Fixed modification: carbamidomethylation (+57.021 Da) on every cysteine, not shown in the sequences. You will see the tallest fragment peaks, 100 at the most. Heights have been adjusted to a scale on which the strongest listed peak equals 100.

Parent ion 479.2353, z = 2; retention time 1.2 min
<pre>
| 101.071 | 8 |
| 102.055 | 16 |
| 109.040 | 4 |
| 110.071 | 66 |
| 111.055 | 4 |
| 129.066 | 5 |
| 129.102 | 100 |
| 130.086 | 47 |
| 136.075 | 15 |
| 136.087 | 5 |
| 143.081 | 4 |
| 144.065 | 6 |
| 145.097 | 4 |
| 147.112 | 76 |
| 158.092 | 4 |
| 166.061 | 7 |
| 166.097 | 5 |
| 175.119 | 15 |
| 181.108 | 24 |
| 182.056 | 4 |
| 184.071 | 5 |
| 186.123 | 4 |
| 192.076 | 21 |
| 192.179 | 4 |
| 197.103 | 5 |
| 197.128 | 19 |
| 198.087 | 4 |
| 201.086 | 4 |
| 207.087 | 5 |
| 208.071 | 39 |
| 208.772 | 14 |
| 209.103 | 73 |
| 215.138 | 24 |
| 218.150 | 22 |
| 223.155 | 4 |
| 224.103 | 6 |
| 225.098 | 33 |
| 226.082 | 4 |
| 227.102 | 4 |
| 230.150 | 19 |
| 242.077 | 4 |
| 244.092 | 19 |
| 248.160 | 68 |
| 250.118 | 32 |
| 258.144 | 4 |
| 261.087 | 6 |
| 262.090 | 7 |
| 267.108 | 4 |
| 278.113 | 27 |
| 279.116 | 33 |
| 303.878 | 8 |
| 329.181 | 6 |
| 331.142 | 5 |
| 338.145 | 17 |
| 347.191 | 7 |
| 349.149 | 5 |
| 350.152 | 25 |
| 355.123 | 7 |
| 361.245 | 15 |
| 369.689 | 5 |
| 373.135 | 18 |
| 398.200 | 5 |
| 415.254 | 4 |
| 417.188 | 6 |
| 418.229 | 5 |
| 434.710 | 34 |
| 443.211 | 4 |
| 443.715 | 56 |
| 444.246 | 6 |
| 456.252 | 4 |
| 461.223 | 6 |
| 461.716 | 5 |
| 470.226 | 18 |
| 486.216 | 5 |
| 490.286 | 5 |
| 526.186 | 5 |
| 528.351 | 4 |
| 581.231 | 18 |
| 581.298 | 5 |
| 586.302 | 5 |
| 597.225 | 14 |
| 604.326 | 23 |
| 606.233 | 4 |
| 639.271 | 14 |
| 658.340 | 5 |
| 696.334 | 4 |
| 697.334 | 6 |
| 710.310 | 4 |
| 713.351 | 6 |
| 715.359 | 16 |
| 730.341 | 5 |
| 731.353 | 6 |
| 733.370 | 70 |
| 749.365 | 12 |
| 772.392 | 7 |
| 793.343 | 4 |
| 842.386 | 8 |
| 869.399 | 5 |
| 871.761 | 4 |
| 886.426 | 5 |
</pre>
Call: AH[+15.9949]ENEITK - 75%; alternatively something else - 25%
Neutral mass: 956.456 Da
Explained peaks: 102.055 imm(E), 110.071 imm(H), 129.102 y1-18, 130.086 y1-17, 147.112 y1, 197.103 a2, 197.128 internal IT-18, 207.087 b2-18, 215.138 internal IT, 225.098 b2, 226.082 b4-17(2+), 230.150 y2-18, 244.092 internal EN, 248.160 y2, 355.123 internal ENE-18, 361.245 y3, 373.135 internal ENE, 434.710 y7-18(2+), 443.715 y7(2+), 470.226 p-18(2+), 486.216 internal ENEI, 490.286 y4, 526.186 internal H[+15.9949]ENE, 597.225 b5, 604.326 y5, 710.310 b6, 715.359 y6-18, 733.370 y6, 793.343 b7-18, 869.399 y7-17, 886.426 y7

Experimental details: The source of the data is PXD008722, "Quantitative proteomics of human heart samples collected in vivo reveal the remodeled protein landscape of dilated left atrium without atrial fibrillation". The origin of the sample is Homo sapiens. Recorded for this sample: material: right atrium biopsy; clinical group: mitral valve regurgitation; fraction: 2. Proteins were proteolysed with trypsin. Instrument = Q Exactive; fragmentation = HCD.